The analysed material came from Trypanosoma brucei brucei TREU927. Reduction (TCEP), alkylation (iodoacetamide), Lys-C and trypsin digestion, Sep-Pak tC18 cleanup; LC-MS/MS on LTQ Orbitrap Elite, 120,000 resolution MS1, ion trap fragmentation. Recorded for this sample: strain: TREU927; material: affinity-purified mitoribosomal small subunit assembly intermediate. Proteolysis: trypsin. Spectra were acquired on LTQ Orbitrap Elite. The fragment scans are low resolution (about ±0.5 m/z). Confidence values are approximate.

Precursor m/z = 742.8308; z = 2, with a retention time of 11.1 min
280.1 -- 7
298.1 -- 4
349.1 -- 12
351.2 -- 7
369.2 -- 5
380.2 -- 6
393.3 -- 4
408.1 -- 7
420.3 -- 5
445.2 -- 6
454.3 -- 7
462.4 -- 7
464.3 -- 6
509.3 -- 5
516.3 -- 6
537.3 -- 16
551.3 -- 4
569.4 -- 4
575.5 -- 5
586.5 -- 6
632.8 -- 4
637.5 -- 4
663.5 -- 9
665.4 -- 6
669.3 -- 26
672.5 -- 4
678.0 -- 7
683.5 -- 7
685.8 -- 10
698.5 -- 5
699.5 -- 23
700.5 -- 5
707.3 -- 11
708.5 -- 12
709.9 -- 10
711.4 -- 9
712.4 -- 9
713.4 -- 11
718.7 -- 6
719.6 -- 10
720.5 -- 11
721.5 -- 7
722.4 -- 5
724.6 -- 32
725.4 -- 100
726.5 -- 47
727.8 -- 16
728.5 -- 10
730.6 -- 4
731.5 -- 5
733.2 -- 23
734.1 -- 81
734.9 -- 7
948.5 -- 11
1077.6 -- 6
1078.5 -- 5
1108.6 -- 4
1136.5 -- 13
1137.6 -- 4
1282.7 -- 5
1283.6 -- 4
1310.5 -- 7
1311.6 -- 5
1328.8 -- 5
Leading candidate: AANEEQLAASESSR, carrying a sodium ion in place of a proton (+21.982 Da) at an undetermined site
Assignment confidence: weak, 40%
Neutral mass: 1483.647 Da
Labelled peaks:
280.1 -- 7 none
298.1 -- 4 none
349.1 -- 12 y3
351.2 -- 7 none
369.2 -- 5 none
380.2 -- 6 a4
393.3 -- 4 none
408.1 -- 7 b4
420.3 -- 5 none
445.2 -- 6 none
454.3 -- 7 none
462.4 -- 7 none
464.3 -- 6 none
509.3 -- 5 a5
516.3 -- 6 none
537.3 -- 16 b5
551.3 -- 4 none
569.4 -- 4 none
575.5 -- 5 none
586.5 -- 6 none
632.8 -- 4 none
637.5 -- 4 none
663.5 -- 9 none
665.4 -- 6 b6
669.3 -- 26 none
672.5 -- 4 none
678.0 -- 7 none
683.5 -- 7 none
685.8 -- 10 none
698.5 -- 5 none
699.5 -- 23 none
700.5 -- 5 none
707.3 -- 11 y7
708.5 -- 12 none
709.9 -- 10 none
711.4 -- 9 none
712.4 -- 9 none
713.4 -- 11 none
718.7 -- 6 none
719.6 -- 10 none
720.5 -- 11 none
721.5 -- 7 none
722.4 -- 5 none
724.6 -- 32 none
725.4 -- 100 none
726.5 -- 47 none
727.8 -- 16 none
728.5 -- 10 none
730.6 -- 4 none
731.5 -- 5 none
733.2 -- 23 none
734.1 -- 81 precursor-H2O++
734.9 -- 7 none
948.5 -- 11 y9
1077.6 -- 6 y10
1078.5 -- 5 y10 M+1
1108.6 -- 4 none
1136.5 -- 13 b11
1137.6 -- 4 b11 M+1
1282.7 -- 5 none
1283.6 -- 4 none
1310.5 -- 7 b13
1311.6 -- 5 b13 M+1
1328.8 -- 5 none